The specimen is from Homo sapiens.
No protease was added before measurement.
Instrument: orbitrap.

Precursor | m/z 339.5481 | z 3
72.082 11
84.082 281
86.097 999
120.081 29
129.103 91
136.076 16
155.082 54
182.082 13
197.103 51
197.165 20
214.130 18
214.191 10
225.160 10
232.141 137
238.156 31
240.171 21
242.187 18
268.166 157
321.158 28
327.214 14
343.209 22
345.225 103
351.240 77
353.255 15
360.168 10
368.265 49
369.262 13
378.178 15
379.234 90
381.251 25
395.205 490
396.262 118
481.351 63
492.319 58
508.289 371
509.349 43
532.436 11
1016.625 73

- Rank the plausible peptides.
  1. GLPIKIYGR (0.98)

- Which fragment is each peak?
  immonium K-NH3 84.082
immonium L/I 86.097
immonium Y 136.076
y2-H2O 214.130
internal IK-CO 214.191
y2 232.141
a3 240.171
internal IK 242.187
b3 268.166
a4 353.255
y3-NH3 378.178
b4 381.251
y3 395.205
a5 481.351
b5-NH3 492.319
y4 508.289
b5 509.349
precursor 1016.625

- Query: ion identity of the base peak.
  That peak, m/z 86.097, is immonium L/I: the immonium ion of leucine or isoleucine.

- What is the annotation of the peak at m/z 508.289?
  At m/z 508.289 the ion is y4, which denotes the last 4 residues (IYGR), charge 1+.

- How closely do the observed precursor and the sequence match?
  The m/z calculates to 339.5466, so the error is +4.5 ppm.

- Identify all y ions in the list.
  y2, y3 and y4.